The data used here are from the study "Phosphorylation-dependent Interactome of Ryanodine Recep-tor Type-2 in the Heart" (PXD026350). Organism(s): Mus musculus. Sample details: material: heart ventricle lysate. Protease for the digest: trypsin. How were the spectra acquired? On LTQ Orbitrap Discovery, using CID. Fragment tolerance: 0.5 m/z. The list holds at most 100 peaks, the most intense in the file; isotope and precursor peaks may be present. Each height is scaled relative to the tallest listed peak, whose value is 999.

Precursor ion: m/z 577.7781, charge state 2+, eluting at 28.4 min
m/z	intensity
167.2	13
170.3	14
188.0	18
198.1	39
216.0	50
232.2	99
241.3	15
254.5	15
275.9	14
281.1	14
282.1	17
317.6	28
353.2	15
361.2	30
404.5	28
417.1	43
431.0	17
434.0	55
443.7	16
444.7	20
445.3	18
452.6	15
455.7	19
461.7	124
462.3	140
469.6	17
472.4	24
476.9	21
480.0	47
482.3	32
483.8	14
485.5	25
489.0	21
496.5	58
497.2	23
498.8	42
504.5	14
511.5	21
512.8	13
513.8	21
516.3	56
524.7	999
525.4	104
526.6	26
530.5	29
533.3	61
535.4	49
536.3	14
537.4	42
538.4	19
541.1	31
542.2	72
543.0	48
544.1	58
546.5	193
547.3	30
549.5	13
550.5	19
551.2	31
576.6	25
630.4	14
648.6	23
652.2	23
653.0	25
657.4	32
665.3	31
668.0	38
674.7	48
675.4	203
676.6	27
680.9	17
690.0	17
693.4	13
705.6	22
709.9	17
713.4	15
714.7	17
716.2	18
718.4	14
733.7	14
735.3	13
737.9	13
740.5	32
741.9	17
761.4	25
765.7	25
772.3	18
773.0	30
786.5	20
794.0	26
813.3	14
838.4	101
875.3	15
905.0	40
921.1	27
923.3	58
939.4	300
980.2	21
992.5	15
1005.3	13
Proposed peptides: {"[Carbamidomethyl]-SATYVNTEGR": "likely, 65%"}
Precursor neutral mass: 1153.542 Da
Fragment annotation:
ion	m/z
y2	232.2
y3	361.2
y6	675.4
y7	838.4
y8	939.4
b2	216.0
b8	923.3
b2-H2O	198.1
y8-H2O++ or y8-NH3++	461.7
y4 or b4-H2O	462.3
y6 13C	676.6